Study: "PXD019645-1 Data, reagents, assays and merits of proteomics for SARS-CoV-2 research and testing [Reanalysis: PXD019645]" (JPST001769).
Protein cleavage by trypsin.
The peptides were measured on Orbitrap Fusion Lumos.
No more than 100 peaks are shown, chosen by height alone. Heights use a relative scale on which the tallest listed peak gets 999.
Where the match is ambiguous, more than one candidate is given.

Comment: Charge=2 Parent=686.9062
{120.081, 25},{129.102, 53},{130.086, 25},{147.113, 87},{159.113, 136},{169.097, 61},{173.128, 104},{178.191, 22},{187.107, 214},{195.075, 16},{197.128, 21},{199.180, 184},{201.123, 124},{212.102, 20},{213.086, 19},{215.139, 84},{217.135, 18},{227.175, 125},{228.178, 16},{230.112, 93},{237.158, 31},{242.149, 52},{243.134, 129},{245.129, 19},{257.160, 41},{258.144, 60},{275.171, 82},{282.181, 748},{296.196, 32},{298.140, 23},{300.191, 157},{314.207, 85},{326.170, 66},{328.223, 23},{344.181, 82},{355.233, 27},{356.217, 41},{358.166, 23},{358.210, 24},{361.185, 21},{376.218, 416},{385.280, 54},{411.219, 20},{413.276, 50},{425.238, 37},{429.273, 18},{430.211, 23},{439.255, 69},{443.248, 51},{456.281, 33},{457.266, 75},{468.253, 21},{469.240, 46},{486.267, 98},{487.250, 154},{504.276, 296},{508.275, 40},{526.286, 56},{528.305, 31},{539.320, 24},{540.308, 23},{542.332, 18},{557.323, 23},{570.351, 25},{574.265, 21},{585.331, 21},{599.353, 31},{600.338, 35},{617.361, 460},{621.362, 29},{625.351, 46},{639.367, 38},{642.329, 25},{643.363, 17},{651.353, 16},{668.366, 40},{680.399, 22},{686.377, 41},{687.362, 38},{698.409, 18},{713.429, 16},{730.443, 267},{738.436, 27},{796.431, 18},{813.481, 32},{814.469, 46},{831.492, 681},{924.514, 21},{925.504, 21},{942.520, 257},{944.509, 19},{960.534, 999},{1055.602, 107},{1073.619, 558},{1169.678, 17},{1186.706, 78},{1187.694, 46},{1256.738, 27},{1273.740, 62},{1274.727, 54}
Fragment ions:
| m/z | ion |
|---|---|
| 147.113 | y(1)+ |
| 275.171 | y(2)+ |
| 376.218 | y(3)+ |
| 504.276 | y(4)+ |
| 617.361 | y(5)+ |
| 730.443 | y(6)+ |
| 831.492 | y(7)+ |
| 960.534 | y(8)+ |
| 1073.619 | y(9)+ |
| 1186.706 | y(10)+ |
| 1273.740 | y(11)+ |
| 187.107 | b(2)+ |
| 300.191 | b(3)+ |
| 413.276 | b(4)+ |
| 643.363 | b(6)+ |
| 129.102 | y(1)-H2O+ |
| 130.086 | y(1)-NH3+ |
| 257.160 | y(2)-H2O+ |
| 258.144 | y(2)-NH3+ |
| 358.210 | y(3)-H2O+ |
| 486.267 | y(4)-H2O+ |
| 487.250 | y(4)-NH3+ |
| 599.353 | y(5)-H2O+ |
| 600.338 | y(5)-NH3+ |
| 813.481 | y(7)-H2O+ |
| 814.469 | y(7)-NH3+ |
| 942.520 | y(8)-H2O+ |
| 1055.602 | y(9)-H2O+ |
| 528.305 | y(9)-H2O++ |
| 1169.678 | y(10)-NH3+ |
| 169.097 | b(2)-H2O+ |
| 282.181 | b(3)-H2O+ |
| 625.351 | b(6)-H2O+ |
| 738.436 | b(7)-H2O+ |
| 159.113 | a(2)+ |
| 385.280 | a(4)+ |
| 173.128 | internal-SL-CO |
| 197.128 | internal-TL-H2O |
| 199.180 | internal-LL-CO |
| 201.123 | internal-SL |
| 212.102 | internal-QT-H2O |
| 215.139 | internal-TL |
| 227.175 | internal-LL |
| 230.112 | internal-QT |
| 242.149 | internal-LQ |
| 243.134 | internal-LE |
| 296.196 | internal-SLL-H2O |
| 314.207 | internal-SLL |
| 326.170 | internal-LET-H2O |
| 328.223 | internal-TLL |
| 344.181 | internal-LET |
| 355.233 | internal-LLQ |
| 356.217 | internal-LLE |
| 443.248 | internal-SLLE |
| 456.281 | internal-TLLQ |
| 457.266 | internal-LLET |
| 228.178 | internal-LL iso1 |
Possible identities:
1. VSLLETLLQTQK [almost certain]
Theoretical neutral mass: 1371.7973 Da; Precursor mass error: +0.4 ppm; Order not shown by the fragments: none